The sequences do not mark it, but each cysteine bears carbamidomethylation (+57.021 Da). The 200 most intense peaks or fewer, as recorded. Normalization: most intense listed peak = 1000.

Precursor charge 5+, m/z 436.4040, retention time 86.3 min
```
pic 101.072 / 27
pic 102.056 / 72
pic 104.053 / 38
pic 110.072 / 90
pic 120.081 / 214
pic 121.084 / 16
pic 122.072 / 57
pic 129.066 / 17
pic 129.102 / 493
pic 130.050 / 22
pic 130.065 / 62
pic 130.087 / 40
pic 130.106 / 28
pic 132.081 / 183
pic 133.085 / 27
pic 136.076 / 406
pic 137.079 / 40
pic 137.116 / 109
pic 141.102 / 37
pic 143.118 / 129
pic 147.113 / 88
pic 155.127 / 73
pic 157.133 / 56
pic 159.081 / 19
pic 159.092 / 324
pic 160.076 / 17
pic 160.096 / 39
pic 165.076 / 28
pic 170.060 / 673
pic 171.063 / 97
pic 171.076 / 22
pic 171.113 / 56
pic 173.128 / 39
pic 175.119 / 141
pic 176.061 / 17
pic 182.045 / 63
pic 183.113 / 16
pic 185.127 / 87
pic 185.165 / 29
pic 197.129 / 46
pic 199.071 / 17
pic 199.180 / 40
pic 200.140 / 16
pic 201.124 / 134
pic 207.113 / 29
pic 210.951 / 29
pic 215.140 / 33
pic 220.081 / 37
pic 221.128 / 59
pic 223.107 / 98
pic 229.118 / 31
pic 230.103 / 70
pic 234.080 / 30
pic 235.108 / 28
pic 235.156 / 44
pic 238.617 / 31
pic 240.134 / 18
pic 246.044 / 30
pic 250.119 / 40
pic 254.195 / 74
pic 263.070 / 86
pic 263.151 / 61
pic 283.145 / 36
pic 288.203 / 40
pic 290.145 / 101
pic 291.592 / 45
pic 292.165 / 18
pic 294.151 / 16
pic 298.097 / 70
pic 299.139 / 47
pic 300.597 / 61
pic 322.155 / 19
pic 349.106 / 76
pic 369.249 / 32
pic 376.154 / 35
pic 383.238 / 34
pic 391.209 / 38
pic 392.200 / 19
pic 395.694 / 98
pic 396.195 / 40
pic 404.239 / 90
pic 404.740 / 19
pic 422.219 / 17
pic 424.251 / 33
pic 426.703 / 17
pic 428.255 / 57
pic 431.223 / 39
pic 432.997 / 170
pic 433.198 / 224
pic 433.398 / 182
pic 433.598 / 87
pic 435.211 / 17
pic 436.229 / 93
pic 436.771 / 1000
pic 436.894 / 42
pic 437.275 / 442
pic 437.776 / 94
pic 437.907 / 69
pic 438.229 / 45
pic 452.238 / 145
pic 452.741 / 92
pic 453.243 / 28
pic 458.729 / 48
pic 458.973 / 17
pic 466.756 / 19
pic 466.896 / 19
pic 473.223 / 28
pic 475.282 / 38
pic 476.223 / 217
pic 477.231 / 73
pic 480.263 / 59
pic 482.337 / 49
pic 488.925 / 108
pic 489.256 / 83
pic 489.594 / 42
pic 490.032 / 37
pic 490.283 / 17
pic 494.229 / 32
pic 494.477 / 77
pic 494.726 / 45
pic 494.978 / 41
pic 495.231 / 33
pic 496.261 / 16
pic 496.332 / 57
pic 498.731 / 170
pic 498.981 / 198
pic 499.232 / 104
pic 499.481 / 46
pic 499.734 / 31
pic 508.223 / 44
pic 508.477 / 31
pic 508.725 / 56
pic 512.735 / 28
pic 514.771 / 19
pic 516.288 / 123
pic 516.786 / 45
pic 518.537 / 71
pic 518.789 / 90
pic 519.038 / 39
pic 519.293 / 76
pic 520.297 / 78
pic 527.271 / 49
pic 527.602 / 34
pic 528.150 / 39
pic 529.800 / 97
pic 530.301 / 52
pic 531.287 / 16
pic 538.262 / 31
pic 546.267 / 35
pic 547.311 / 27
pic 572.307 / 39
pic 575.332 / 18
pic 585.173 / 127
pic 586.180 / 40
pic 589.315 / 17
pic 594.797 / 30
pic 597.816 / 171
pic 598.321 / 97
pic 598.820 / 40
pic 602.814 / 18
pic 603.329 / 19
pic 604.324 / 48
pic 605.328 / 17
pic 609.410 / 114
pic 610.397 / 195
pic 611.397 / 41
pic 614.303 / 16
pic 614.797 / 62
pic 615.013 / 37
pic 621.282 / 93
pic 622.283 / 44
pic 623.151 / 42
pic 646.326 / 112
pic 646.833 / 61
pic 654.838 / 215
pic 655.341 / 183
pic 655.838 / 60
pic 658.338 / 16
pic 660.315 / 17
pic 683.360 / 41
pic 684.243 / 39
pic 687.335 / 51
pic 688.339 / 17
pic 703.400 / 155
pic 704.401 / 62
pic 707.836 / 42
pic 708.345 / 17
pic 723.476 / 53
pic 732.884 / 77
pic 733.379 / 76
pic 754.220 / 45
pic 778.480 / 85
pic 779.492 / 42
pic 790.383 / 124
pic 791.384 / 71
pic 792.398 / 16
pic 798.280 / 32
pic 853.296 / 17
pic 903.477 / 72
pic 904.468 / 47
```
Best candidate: WCHDN(+0.98)GVNYKIGEKWDR, confident
PTMs: deamidation on N5 | Molecular formula: C96H136N28O29S | Calculated monoisotopic mass: 2176.9749 Da | Precursor mass error: +4.0 ppm | Bond coverage: 11 of 16 | Protein: Fibronectin (FN1, P02751) | Protein positions: 2341-2357 | Organism: Homo sapiens | Order taken from the database: W1-D4, G6-V7, G12-E13
Interpreted peaks: 102.056 is Imm-E; 110.072 is Imm-H; 136.076 is Imm-Y; 137.079 is Imm-Y isotope; 159.092 is Imm-W; 160.096 is Imm-W isotope; 175.119 is y1; 230.103 is y3-NH3++; 238.617 is y3++; 290.145 is y2; 294.151 is y4-NH3++; 349.106 is b5-NH3++; 395.694 is y6++; 396.195 is y6++ isotope; 432.997 is prec-NH3^5; 433.198 is prec-NH3^5 isotope; 433.398 is prec-NH3^5 2nd isotope; 433.598 is prec-NH3^5 3rd isotope; 452.238 is y7++; 452.741 is y7++ isotope; 453.243 is y7++ 2nd isotope; 476.223 is y3; 477.231 is y3 isotope; 488.925 is y12+++; 489.256 is y12+++ isotope; 489.594 is y12+++ 2nd isotope; 516.288 is y8++; 516.786 is y8++ isotope; 519.293 is internal NYKI; 527.271 is y13+++; 527.602 is y13+++ isotope; 528.150 is internal CHDN(+0.98); 597.816 is y9++; 598.321 is y9++ isotope; 598.820 is y9++ 2nd isotope; 604.324 is y4; 605.328 is y4 isotope; 646.326 is y10-NH3++; 646.833 is y10-NH3++ isotope; 654.838 is y10++; 655.341 is y10++ isotope; 655.838 is y10++ 2nd isotope; 732.884 is y12++; 733.379 is y12++ isotope; 754.220 is b6-NH3; 790.383 is y6; 791.384 is y6 isotope; 853.296 is b7-NH3; 903.477 is y7

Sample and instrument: Species sampled: Homo sapiens. Proteome characterization of gland-confined prostate tumors and adjacent non-malignant prostate tissue from formalin-fixed paraffin-embedded radical prostatectomy specimens. Each tissue extract was quantified against a super-SILAC spike-in standard and fractionated by strong anion exchange into six fractions. This part of the dataset holds six tissue samples. Proteolytic enzyme: trypsin. The peptide ions were fragmented by HCD.